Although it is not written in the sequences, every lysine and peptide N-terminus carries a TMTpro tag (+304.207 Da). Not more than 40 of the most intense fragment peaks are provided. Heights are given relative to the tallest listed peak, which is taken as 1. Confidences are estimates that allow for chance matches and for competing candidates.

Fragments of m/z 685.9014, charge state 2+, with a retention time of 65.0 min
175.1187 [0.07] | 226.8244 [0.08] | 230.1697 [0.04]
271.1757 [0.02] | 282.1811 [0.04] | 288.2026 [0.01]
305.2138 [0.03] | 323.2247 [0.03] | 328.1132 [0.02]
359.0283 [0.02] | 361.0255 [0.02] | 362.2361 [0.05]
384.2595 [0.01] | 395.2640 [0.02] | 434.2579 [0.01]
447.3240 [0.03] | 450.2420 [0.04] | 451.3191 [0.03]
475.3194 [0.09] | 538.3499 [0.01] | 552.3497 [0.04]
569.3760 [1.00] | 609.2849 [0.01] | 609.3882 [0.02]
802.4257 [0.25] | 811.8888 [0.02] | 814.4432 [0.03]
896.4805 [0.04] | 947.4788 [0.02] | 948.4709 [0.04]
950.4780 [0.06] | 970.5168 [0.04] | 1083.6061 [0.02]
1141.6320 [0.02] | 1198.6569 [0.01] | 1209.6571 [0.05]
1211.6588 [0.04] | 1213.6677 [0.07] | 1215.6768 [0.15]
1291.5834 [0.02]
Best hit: GLPDDPALIR [99%]
PTMs: only the fixed ones
Monoisotopic mass: 1369.7890 Da
Intensity explained: 68%
Bond coverage: 6 of 9
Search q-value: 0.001
Precursor neutral mass: 1369.788 Da
Stretches of unproven order: P3-D5, P6-A7
Matched peaks:
175.12  y1 +R
288.20  y2 +I
569.38  y5 +PAL
896.48  y8 +PDD
362.24  b1 +G
475.32  b2 +L
802.43  b5 +PDD
970.52  b7 +PA
1083.61  b8 +L
271.18  y2-NH3
384.26  y3-NH3
552.35  y5-NH3
447.32  a2
282.18  internal-PAL
328.11  internal-PDD
395.26  internal-PALI
609.28  internal-PDDPAL
305.21  whole tag

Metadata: The protease used was trypsin. The mass spectrometer was Orbitrap Fusion Lumos.